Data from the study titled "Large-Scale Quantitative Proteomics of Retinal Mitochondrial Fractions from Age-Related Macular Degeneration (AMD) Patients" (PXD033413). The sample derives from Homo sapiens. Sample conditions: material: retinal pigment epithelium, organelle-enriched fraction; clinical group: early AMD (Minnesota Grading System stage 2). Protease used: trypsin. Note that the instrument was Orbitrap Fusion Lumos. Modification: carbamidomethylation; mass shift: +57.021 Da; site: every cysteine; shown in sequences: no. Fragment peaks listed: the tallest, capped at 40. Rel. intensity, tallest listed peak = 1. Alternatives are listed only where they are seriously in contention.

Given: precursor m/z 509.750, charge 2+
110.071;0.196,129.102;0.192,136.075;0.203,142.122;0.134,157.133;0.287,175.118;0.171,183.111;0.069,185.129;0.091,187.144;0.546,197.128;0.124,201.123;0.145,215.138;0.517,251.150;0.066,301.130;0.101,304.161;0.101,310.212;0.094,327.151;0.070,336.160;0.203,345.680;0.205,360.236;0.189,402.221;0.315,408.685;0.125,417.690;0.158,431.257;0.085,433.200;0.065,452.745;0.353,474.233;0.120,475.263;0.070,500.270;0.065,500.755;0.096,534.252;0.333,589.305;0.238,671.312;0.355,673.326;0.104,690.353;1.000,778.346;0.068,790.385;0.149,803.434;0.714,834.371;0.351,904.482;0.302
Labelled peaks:
- 175.118: y1
- 304.161: y2
- 433.200: y3
- 534.252: y4
- 671.312: y5
- 336.160: y5(2+)
- 834.371: y6
- 417.690: y6(2+)
- 474.233: y7(2+)
- 185.129: b2
- 327.151: y5-H2O(2+)
- 408.685: y6-H2O(2+)
- 157.133: a2
- 110.071: H immonium
- 136.075: Y immonium
Peptide call: ALYHTEER
Confidence in the match: 0.99
Chemical formula: C44H67N13O15
Explained intensity: 32%
Bonds covered: 7 of 7
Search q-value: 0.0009
Protein: Inorganic pyrophosphatase 2, mitochondrial (PPA2, Q9H2U2)
Protein positions: 33-40
Neutral mass: 1017.485 Da
Residues whose order the peaks leave open: none